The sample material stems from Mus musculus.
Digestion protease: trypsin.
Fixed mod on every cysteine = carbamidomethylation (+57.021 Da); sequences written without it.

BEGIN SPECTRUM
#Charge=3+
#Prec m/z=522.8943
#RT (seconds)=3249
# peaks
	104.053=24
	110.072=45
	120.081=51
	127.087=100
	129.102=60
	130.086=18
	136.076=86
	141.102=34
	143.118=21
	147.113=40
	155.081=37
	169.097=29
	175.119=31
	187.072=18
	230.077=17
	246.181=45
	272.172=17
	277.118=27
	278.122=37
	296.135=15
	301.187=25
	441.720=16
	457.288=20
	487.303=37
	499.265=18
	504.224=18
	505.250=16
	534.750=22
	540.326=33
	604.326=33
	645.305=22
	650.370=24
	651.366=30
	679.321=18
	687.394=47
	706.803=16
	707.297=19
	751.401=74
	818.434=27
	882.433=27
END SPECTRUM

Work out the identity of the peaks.
127.087 = a2; 129.102 = y1-H2O; 120.081 = F immonium; 687.394 = y6-CH4SO; 147.113 = y1; 155.081 = b2; 604.326 = y5; 540.326 = y5-CH4SO; 818.434 = y7-CH4SO; 882.433 = y7; 301.187 = y3; 104.053 = M immonium; 534.750 = y9++; 457.288 = y4; 130.086 = y1-NH3; 441.720 = y7++; 706.803 = y12++

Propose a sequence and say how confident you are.
1) GPNDDGEMFM[+15.9949]RPGK (probable)

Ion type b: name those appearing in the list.
b2.

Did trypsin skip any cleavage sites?
No.